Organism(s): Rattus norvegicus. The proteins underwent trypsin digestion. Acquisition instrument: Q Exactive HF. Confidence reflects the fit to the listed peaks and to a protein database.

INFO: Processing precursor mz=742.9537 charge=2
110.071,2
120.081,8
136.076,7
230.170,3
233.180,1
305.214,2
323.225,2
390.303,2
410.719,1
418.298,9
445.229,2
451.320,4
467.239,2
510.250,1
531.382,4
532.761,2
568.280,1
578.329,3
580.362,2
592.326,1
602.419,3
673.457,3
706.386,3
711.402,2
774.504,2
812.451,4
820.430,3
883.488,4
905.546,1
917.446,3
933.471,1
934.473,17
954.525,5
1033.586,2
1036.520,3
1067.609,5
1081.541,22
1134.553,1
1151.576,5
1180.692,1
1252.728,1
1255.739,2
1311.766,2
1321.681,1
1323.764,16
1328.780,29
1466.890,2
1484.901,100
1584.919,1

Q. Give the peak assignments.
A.
451.320: y1
580.362: y2
711.402: y3
812.451: y4
883.488: y5
954.525: y6
1067.609: y7
418.298: b1
531.382: b2
602.419: b3
673.457: b4
774.504: b5
905.546: b6
390.303: a1
1484.901: prec
305.214: tag ion

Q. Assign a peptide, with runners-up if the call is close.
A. [+304.2071]-LLAATMEK[+304.2071] 0.99

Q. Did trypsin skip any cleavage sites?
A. No missed cleavages.

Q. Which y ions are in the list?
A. y1, y2, y3, y4, y5, y6 and y7.